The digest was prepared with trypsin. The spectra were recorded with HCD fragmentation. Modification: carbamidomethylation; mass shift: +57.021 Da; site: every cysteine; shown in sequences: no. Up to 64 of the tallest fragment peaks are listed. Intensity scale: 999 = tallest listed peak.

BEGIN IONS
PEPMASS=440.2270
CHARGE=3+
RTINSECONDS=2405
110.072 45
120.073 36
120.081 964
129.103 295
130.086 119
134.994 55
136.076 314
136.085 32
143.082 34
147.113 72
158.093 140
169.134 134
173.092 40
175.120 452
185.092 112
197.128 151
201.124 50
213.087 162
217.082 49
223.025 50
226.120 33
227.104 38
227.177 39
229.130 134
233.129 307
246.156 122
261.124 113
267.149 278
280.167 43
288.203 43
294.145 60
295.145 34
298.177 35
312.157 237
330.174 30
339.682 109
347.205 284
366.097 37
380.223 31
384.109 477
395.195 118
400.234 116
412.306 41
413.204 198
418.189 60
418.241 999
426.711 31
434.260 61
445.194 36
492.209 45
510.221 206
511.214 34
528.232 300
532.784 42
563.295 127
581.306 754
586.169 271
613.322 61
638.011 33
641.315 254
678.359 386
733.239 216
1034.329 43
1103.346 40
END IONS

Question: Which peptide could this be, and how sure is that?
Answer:
  DPVTDIPYATAR, high

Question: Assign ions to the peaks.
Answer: y(1) at 175.120, y(2) at 246.156, y(3) at 347.205, y(4) at 418.241, y(5) at 581.306, y(6) at 678.359, y(6)(2+) at 339.682, b(2) at 213.087, b(3) at 312.157, b(4) at 413.204, b(5) at 528.232, b(6) at 641.315, y(1)-NH3 at 158.093, y(2)-NH3 at 229.130, y(3)-NH3 at 330.174, y(4)-H2O at 400.234, y(5)-H2O at 563.295, b(3)-H2O at 294.145, b(4)-H2O at 395.195, b(5)-H2O at 510.221, a(2) at 185.092, a(6) at 613.322, internal PV-CO at 169.134, internal AT at 173.092, internal PV at 197.128, internal VT at 201.124, internal TD at 217.082, internal PY-CO at 233.129, internal PY at 261.124, internal PVT-H2O at 280.167, internal PVT at 298.177, immonium Y at 136.076

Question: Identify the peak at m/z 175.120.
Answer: m/z 175.120 is due to y(1), that is, the last residue (R), charge 1+.

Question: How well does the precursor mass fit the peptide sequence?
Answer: m/z (calc) = 440.2261; error = +2.0 ppm.